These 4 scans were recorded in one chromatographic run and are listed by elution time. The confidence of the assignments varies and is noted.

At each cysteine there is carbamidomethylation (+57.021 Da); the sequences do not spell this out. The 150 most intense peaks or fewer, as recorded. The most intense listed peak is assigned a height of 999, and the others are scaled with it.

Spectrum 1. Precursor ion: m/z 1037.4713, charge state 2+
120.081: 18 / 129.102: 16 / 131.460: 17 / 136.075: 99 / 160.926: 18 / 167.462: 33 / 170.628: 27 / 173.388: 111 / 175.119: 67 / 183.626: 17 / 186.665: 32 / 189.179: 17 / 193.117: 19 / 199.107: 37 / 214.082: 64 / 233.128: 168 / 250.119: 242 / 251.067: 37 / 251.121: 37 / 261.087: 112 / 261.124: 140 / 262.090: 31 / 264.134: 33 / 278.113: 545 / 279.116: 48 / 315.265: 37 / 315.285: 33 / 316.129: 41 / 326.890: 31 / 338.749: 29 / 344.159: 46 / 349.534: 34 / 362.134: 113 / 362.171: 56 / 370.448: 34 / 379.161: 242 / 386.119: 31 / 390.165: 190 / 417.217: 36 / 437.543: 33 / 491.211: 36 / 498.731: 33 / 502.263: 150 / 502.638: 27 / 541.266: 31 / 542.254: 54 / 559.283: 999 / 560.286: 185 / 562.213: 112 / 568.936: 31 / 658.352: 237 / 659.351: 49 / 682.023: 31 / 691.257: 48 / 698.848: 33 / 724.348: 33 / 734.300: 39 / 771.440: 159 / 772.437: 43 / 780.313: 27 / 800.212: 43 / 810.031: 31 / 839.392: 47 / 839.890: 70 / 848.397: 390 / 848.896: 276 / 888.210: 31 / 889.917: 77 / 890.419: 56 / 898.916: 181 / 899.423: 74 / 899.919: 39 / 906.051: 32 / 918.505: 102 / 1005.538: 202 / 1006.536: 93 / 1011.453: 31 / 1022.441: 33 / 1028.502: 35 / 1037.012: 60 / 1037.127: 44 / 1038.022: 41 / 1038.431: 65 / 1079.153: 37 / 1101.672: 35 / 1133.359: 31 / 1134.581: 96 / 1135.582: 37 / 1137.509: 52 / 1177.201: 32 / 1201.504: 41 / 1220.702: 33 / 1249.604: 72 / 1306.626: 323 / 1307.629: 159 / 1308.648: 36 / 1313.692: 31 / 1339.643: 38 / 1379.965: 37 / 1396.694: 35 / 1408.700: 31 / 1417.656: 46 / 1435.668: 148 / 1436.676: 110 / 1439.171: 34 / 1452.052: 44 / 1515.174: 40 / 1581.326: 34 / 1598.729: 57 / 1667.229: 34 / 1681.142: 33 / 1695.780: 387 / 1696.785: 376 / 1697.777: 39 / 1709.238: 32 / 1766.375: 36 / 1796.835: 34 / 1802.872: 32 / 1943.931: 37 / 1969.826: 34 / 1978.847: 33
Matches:
- NYTPYEGDETFLAPAT[+27.9949]EK, very low, 20%
- NYTPYEGDET[+27.9949]FLAPATEK, very low, 20%
Peaks accounted for under the best match:
559.283  y10-NH3 2+
278.113  b2
848.397  y15 2+
1695.780  y15
1696.785  y15 iso1
1306.626  y12
848.896  y15 2+ iso1
250.119  a2
379.161  b3
1005.538  y9
390.165  PYE internal
898.916  y16 2+
233.128  PY-CO internal
1307.629  y12 iso1
1435.668  y13
261.124  PY internal
362.134  b3-NH3
261.087  b2-NH3
1436.676  y13 iso1
136.075  Y immonium
1134.581  y10
1006.536  y9 iso1
889.917  y16-H2O 2+
899.423  y16 2+ iso1
1249.604  y11
839.890  y15-NH3 2+
1598.729  b14
362.171  YTP internal
890.419  y16-H2O 2+ iso1
691.257  PYEGDE internal
279.116  b2 iso1
839.392  y15-H2O 2+
1417.656  y13-H2O
899.919  y16 2+ iso2
1697.777  y15 iso2
199.107  TP internal
251.121  a2 iso1
1135.582  y10 iso1
1796.835  y16
262.090  b2-NH3 iso1
120.081  F immonium
129.102  y1-H2O

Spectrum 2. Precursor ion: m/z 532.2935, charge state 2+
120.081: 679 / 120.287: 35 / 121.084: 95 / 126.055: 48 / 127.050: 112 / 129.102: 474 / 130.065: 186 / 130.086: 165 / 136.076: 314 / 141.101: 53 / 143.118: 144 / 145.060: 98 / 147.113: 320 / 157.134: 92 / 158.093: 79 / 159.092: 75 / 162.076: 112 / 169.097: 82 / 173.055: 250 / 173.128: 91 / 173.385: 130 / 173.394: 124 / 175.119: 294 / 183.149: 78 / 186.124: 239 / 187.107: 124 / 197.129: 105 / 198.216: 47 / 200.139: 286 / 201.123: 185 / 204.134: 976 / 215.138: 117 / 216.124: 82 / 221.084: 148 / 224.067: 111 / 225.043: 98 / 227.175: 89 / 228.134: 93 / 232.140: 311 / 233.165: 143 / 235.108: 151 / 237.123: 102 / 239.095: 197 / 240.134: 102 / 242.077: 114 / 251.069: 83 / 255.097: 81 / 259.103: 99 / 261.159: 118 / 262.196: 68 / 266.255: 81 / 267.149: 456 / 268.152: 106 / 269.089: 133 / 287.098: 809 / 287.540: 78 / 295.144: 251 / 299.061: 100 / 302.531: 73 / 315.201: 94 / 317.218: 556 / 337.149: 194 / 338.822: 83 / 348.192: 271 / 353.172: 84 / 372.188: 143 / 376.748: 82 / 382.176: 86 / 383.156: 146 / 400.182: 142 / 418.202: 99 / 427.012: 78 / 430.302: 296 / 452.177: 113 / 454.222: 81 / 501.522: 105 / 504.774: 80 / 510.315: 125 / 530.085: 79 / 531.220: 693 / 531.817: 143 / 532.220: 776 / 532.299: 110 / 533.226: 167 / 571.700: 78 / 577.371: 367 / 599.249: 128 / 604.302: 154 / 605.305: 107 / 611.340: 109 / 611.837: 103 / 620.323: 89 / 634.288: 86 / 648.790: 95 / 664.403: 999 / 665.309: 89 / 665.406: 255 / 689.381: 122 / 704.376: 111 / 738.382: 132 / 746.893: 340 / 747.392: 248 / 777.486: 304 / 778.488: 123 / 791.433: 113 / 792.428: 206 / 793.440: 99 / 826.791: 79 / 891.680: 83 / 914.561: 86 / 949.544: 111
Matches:
- N[+0.9840]GNLSFLIGK, high, 98%
Elemental formula: C48H78N12O15; Cleavages seen: 8 of 9; Order not shown by the fragments: N1-G2
Peaks accounted for:
664.403  y6
204.134  y2
287.098  b3
120.081  F immonium
317.218  y3
129.102  y1-H2O
577.371  y5
147.113  y1
777.486  y7
430.302  y4
348.192  LSF internal
665.406  y6 iso1
173.055  b2
186.124  y2-H2O
130.086  y1-NH3
383.156  b4-NH3
372.188  a4
400.182  b4
269.089  b3-H2O
187.107  y2-NH3
778.488  y7 iso1
259.103  a3
145.060  a2
121.084  F immonium iso1
382.176  b4-H2O
634.288  b6

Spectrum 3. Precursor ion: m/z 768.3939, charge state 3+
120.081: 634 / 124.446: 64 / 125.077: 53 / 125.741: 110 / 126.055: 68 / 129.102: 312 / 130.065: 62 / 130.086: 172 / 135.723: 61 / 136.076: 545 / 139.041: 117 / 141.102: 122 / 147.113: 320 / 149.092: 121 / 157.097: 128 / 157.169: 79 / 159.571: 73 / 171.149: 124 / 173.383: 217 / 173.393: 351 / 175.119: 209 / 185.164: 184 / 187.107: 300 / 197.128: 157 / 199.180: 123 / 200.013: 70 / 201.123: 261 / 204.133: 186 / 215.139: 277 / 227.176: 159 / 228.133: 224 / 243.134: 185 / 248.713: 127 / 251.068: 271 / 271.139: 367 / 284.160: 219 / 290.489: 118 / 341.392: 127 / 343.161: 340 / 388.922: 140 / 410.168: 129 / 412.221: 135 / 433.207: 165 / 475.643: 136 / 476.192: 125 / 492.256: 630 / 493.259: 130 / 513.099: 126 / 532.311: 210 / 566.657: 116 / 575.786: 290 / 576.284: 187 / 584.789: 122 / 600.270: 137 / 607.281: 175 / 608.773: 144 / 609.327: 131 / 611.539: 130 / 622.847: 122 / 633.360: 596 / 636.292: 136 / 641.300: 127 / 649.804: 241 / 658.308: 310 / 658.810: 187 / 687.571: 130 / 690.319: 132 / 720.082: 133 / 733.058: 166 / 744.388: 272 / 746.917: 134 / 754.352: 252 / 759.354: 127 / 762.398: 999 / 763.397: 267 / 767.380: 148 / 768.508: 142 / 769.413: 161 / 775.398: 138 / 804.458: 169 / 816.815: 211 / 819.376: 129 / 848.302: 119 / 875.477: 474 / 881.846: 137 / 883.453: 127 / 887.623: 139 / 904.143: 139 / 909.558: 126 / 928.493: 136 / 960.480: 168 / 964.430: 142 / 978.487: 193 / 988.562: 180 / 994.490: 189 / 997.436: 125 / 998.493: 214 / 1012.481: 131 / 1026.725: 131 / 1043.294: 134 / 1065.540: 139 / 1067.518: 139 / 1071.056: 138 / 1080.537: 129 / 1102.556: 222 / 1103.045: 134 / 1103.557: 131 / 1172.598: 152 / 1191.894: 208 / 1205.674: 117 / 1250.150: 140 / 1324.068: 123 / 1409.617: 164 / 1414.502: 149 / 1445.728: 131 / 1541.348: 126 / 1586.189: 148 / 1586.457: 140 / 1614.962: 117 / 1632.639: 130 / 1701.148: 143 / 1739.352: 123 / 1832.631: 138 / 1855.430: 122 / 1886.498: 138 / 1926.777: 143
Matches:
- VGNLNTHLW[+31.9898]TM[+15.9949]LLETGGTIGK, fairly high, 85%
Elemental formula: C100H163N27O33S; Cleavages seen: 13 of 20; Order not shown by the fragments: N5-W9, G16-I19
Peaks accounted for:
762.398  y8
633.360  y7
875.477  y9
271.139  b3
147.113  y1
129.102  a2
658.308  b11 2+
187.107  y2-NH3
575.786  b10-H2O 2+
744.388  y8-H2O
763.397  y8 iso1
201.123  y4-NH3 2+
649.804  b11-NH3 2+
1102.556  y20 2+
532.311  y6
576.284  b10-H2O 2+ iso1
658.810  b11 2+ iso1
204.133  y2
988.562  y10
130.086  y1-NH3
960.480  y17 2+
433.207  LW[+31.9898]T internal
1065.540  y19-NH3 2+
1067.518  b9
775.398  y14-H2O 2+
157.097  b2
584.789  b10 2+

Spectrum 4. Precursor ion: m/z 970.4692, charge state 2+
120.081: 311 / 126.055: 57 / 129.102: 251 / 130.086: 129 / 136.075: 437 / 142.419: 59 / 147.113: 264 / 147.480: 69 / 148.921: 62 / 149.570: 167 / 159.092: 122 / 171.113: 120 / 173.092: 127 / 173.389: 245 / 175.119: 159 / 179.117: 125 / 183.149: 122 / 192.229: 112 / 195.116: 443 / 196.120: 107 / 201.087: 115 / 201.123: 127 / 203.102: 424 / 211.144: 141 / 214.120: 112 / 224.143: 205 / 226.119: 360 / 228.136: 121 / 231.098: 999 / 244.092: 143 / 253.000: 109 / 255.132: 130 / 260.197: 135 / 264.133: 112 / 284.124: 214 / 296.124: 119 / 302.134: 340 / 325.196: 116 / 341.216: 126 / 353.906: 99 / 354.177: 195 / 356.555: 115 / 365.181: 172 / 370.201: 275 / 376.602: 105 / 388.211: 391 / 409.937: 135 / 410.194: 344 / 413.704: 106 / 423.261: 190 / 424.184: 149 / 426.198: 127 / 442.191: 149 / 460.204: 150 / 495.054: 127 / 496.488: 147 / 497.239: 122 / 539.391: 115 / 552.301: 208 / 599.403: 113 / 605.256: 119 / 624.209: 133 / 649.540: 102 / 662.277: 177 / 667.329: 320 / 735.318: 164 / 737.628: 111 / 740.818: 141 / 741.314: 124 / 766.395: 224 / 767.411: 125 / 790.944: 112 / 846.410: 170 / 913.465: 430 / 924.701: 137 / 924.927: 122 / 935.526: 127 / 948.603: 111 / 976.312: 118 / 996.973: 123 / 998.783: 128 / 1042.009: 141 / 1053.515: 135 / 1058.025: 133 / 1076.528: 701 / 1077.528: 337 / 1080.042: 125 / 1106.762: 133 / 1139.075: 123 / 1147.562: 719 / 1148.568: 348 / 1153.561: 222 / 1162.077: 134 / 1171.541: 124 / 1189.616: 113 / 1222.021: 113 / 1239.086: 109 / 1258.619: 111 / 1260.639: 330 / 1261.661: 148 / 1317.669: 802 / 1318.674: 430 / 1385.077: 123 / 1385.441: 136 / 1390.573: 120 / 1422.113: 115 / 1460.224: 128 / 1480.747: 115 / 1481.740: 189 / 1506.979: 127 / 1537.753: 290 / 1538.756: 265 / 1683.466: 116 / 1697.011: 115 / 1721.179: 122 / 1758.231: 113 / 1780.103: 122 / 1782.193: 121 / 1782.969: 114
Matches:
- TEATGYGLLYLTDEMLK and a sodium ion in place of a proton (+21.982 Da), position not fixed by the fragments, fairly high, 90%
Peaks accounted for:
231.098  b2
1317.669  y11
1147.562  y9
136.075  Y immonium
1318.674  y11 iso1
203.102  a2
1148.568  y9 iso1
302.134  b3
1260.639  y10
1537.753  y13
1538.756  y13 iso1
147.113  y1
129.102  y1-H2O
284.124  b3-H2O
1481.740  y12 iso1
662.277  b7-H2O
846.410  y15-H2O 2+
460.204  b5
442.191  b5-H2O
260.197  y2
130.086  y1-NH3
605.256  b6-H2O
1480.747  y12

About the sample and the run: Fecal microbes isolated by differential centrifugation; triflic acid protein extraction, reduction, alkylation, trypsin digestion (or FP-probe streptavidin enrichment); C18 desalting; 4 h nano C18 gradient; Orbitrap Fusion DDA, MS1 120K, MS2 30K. The sample: organism: human gut microbiota; material: fecal microbes (stool). Proteolysis: trypsin. Acquired on Orbitrap Fusion with HCD.